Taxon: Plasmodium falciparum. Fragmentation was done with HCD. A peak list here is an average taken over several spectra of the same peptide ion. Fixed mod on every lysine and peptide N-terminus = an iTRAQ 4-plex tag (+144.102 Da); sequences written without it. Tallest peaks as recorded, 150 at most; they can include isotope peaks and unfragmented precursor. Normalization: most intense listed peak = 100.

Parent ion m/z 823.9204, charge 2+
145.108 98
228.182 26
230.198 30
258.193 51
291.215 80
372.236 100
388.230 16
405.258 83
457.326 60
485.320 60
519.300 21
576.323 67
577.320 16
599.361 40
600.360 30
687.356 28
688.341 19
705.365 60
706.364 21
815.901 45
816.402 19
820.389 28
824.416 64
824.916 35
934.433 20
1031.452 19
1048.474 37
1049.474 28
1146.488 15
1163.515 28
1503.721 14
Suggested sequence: LNLNNNDEGNNK
Reliability: 0.99
Alternatives: none close
Modified residues: only the fixed ones; Formula: C61[13C]6H111N21[15N]2O25; Explained intensity: 81%
What each peak is: 145.108 cleaved tag, 230.198 a1, 258.193 b1, 291.215 y1, 372.236 b2, 388.230 y2-NH3, 405.258 y2, 457.326 a3, 485.320 b3, 519.300 y3, 576.323 y4, 577.320 y4 M+1, 599.361 b4, 600.360 b4 M+1, 687.356 y5-H2O, 688.341 y5-NH3, 705.365 y5, 706.364 y5 M+1, 820.389 y6, 934.433 y7, 1031.452 y8-NH3, 1048.474 y8, 1049.474 y8 M+1